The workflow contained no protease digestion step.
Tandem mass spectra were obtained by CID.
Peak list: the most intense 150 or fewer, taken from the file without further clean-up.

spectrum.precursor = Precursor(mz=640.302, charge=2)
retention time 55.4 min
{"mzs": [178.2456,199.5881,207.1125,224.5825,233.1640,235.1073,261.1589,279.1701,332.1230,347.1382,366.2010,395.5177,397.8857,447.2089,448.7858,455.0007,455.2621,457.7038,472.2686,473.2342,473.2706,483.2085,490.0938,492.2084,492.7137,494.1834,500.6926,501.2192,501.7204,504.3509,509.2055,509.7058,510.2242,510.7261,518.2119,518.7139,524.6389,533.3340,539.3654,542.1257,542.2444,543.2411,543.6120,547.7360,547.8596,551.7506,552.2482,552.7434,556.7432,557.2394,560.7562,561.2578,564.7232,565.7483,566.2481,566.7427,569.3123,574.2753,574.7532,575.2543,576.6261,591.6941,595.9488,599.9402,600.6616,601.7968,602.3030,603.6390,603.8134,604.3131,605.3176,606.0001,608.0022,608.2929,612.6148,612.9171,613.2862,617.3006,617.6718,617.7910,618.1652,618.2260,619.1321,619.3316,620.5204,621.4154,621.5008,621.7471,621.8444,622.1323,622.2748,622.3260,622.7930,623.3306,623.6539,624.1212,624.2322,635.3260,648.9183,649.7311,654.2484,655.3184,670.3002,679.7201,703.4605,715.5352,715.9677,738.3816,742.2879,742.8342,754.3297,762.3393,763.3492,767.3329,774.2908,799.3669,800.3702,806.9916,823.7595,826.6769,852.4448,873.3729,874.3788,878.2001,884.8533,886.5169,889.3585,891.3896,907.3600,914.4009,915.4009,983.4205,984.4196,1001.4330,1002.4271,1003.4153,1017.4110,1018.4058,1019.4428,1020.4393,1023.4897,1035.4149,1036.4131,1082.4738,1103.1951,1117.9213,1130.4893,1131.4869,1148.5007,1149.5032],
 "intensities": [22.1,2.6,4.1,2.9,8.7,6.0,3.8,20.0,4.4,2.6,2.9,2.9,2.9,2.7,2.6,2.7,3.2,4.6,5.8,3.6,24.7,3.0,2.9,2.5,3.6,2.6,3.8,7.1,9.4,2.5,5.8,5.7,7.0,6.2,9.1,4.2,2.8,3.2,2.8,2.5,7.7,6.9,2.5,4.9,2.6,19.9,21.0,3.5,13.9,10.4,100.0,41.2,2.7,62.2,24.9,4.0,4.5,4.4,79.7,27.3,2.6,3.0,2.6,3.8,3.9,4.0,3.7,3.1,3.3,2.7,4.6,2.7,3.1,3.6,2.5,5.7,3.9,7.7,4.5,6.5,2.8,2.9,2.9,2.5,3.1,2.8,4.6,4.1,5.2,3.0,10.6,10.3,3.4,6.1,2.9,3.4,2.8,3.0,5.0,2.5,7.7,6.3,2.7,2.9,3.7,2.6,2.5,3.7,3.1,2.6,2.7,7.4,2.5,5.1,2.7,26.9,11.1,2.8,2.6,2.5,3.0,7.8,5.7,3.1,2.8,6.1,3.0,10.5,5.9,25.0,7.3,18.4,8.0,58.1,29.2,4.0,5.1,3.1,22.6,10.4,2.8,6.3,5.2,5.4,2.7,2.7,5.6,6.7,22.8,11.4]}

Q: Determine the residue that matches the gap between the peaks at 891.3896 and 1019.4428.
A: Taking the difference yields 128.0532, in agreement with glutamine (Q), residue mass 128.0586.

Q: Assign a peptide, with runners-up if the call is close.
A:
#1 FLQEHGSDSFL	0.99

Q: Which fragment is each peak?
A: y2+ = 279.1701, y3+ = 366.2010, y7+ = 762.3393, y8+ = 891.3896, y9+ = 1019.4428, y9++ = 510.2242, b2+ = 261.1589, b5+ = 655.3184, b7+ = 799.3669, b8+ = 914.4009, b8++ = 457.7038, b9+ = 1001.4330, b9++ = 501.2192, b10+ = 1148.5007, b10++ = 574.7532, y8-H2O+ = 873.3729, b9-H2O+ = 983.4205, b10-H2O+ = 1130.4893, b10-H2O++ = 565.7483, a2+ = 233.1640, internal-SF-CO = 207.1125, internal-SF = 235.1073, y9++ iso1 = 510.7261, b10-H2O++ iso1 = 566.2481, b10++ iso1 = 575.2543, y7+ iso1 = 763.3492, b7+ iso1 = 800.3702, y8-H2O+ iso1 = 874.3788, b8+ iso1 = 915.4009, b9-H2O+ iso1 = 984.4196, y9+ iso1 = 1020.4393, b10-H2O+ iso1 = 1131.4869, b10+ iso1 = 1149.5032

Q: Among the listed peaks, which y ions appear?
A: y2, y3, y7, y8 and y9.

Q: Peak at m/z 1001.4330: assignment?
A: m/z 1001.4330 is labelled b9+, which refers to the first 9 residues (FLQEHGSDS), charge 1+.

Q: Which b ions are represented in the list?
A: b2, b5, b7, b8, b9 and b10.